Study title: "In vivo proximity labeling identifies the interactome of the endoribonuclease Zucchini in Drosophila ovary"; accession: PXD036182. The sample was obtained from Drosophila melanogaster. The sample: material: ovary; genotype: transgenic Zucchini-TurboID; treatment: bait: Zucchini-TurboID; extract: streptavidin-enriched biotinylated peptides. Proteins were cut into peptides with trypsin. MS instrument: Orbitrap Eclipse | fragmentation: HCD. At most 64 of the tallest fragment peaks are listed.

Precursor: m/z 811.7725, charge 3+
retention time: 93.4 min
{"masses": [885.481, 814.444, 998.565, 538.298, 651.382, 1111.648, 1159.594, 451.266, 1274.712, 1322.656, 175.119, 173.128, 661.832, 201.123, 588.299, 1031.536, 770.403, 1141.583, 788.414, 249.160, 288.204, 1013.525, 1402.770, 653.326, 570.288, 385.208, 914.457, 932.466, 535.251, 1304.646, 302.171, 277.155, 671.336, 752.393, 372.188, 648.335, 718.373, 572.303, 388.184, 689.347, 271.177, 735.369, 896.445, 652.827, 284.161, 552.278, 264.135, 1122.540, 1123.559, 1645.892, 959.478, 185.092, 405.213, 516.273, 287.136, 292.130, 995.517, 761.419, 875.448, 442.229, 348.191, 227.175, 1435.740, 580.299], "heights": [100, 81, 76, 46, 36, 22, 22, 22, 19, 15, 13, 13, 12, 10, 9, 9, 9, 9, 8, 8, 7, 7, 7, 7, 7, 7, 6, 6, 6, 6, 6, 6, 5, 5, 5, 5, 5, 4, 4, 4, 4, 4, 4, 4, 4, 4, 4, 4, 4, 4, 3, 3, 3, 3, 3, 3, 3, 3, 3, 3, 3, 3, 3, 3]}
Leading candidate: SLTTGQTVSGVQYLLAYLSYIR
Probability: 99%
Modified residues: none
Theoretical neutral mass: 2432.2951 Da
Backbone bonds with an ion: 18 of 21
Observed mass: 2432.296 Da
Residues whose order the peaks leave open: S1-L2, T4-Q6
Ions assigned: 175.119 = y1 | 288.204 = y2 | 451.266 = y3 | 538.298 = y4 | 651.382 = y5 | 814.444 = y6 | 885.481 = y7 | 998.565 = y8 | 1111.648 = y9 | 1274.712 = y10 | 1402.770 = y11 | 1645.892 = y14 | 201.123 = b2 | 302.171 = b3 | 588.299 = b6 | 689.347 = b7 | 788.414 = b8 | 875.448 = b9 | 932.466 = b10 | 1031.536 = b11 | 1159.594 = b12 | 1322.656 = b13 | 1435.740 = b14 | 271.177 = y2-NH3 | 284.161 = b3-H2O | 385.208 = b4-H2O | 442.229 = b5-H2O | 570.288 = b6-H2O | 671.336 = b7-H2O | 770.403 = b8-H2O | 914.457 = b10-H2O | 1013.525 = b11-H2O | 1141.583 = b12-H2O | 1304.646 = b13-H2O | 173.128 = a2 | 227.175 = int(LL) | 249.160 = int(YL-CO) | 264.135 = int(QY-CO) | 277.155 = int(YL) | 287.136 = int(TGQ) | 292.130 = int(QY) | 348.191 = int(LAY) | 372.188 = int(SGVQ) | 388.184 = int(TTGQ) | 405.213 = int(QYL)